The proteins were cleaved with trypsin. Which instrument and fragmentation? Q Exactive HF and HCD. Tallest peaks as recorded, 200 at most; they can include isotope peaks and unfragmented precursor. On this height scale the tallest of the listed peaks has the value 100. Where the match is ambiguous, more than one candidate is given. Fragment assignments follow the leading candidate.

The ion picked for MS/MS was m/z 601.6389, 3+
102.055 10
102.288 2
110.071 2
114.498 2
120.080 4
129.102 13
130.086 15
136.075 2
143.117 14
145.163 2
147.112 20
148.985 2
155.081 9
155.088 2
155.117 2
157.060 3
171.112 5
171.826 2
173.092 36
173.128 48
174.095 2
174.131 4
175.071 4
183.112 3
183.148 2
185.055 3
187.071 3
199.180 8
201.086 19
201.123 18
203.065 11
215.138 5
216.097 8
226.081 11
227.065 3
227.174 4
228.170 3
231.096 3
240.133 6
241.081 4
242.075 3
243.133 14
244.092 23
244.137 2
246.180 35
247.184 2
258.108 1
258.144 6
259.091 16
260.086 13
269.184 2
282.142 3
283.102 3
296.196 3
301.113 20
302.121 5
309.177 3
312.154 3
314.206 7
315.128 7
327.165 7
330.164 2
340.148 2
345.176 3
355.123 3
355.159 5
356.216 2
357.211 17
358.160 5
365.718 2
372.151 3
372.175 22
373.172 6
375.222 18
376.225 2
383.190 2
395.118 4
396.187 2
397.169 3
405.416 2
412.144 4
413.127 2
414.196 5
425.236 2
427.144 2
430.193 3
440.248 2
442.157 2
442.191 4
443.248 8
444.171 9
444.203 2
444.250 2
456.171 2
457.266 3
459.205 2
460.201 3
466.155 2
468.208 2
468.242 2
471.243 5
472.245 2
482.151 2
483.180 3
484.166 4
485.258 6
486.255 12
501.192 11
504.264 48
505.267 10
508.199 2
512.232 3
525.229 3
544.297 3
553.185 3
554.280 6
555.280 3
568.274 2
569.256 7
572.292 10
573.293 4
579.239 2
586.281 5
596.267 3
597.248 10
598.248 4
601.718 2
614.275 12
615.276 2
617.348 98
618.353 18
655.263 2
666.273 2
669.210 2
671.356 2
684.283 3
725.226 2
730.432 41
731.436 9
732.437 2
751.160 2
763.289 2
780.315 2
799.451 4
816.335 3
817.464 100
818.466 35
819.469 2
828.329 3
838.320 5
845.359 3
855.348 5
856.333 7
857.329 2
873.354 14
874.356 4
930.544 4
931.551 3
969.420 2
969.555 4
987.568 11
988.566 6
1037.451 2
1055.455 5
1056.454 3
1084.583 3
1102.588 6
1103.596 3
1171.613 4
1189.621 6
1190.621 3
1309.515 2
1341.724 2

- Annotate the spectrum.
  817.464 = y7, 617.348 = y5, 504.264 = y4, 173.128 = LS-CO internal, 730.432 = y6, 173.092 = a2, 818.466 = y7 isotope, 246.180 = y2, 244.092 = EN internal, 372.175 = IEE internal, 147.112 = y1, 301.113 = NEG internal, 201.086 = b2, 618.353 = y5 isotope, 201.123 = LS internal, 375.222 = y3, 357.211 = y3-H2O, 259.091 = EE internal, 130.086 = y1-NH3, 143.117 = GL-CO internal, 873.354 = b9, 243.133 = IE internal, 129.102 = y1-H2O, 260.086 = SDG internal, 614.275 = b6, 486.255 = y4-H2O, 987.568 = y9, 203.065 = SD internal, 501.192 = b5, 226.081 = EN-H2O internal, 597.248 = b6-NH3, 505.267 = y4 isotope, 102.055 = immonium E, 731.436 = y6 isotope, 444.171 = b4, 443.248 = SLIE internal, 199.180 = LI-CO internal, 216.097 = EN-CO internal, 856.333 = b9-NH3, 315.128 = b3, 314.206 = LSL internal, 1189.621 = y11, 240.133 = GLS-H2O internal, 258.144 = GLS internal, 1102.588 = y10, 485.258 = LIEE internal, 373.172 = GLSD internal, 988.566 = y9 isotope, 1055.455 = b11-H2O, 586.281 = a6, 855.348 = b9-H2O, 215.138 = IE-CO internal, 471.243 = IEEV internal, 414.196 = NEGL internal, 171.112 = GL internal, 358.160 = EEV internal, 1171.613 = y11-H2O, 799.451 = y7-H2O, 874.356 = b9 isotope, 241.081 = EE-H2O internal, 484.166 = b5-NH3, 227.174 = LI internal, 174.131 = LS-CO internal isotope, 969.555 = y9-H2O, 175.071 = SD-CO internal, 598.248 = b6-NH3 isotope, 930.544 = y8, 228.170 = y2-H2O, 816.335 = b8, 1190.621 = y11 isotope, 296.196 = LSL-H2O internal, 309.177 = y5^2, 187.071 = EG internal, 242.075 = SDG-H2O internal, 185.055 = SD-H2O internal, 931.551 = y8 isotope, 845.359 = a9, 684.283 = b7-NH3, 596.267 = b6-H2O, 283.102 = NEG-H2O internal, 1103.596 = y10 isotope, 231.096 = EE-CO internal, 1056.454 = b11-H2O isotope, 483.180 = b5-H2O, 183.112 = LS-H2O internal, 457.266 = y8-NH3^2, 1084.583 = y10-H2O, 969.420 = b10-NH3, 356.216 = LIE internal, 365.718 = y6^2, 472.245 = IEEV internal isotope, 444.250 = SLIE internal isotope, 427.144 = b4-NH3, 732.437 = y6 2nd isotope, 340.148 = EEV-H2O internal, 857.329 = b9-NH3 isotope, 615.276 = b6 isotope, 819.469 = y7 2nd isotope, 247.184 = y2 isotope, 244.137 = IE internal isotope, 174.095 = a2 isotope, 1341.724 = y13-H2O, 376.225 = y3 isotope

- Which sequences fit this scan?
  AENEGLSDGLSLIEEVK
Chance of being right: 0.99
Lower-ranked matches: n/a

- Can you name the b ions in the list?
  b2, b3, b4, b5, b6, b8 and b9.

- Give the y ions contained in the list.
  y1, y2, y3, y4, y5, y6, y7, y8, y9, y10 and y11.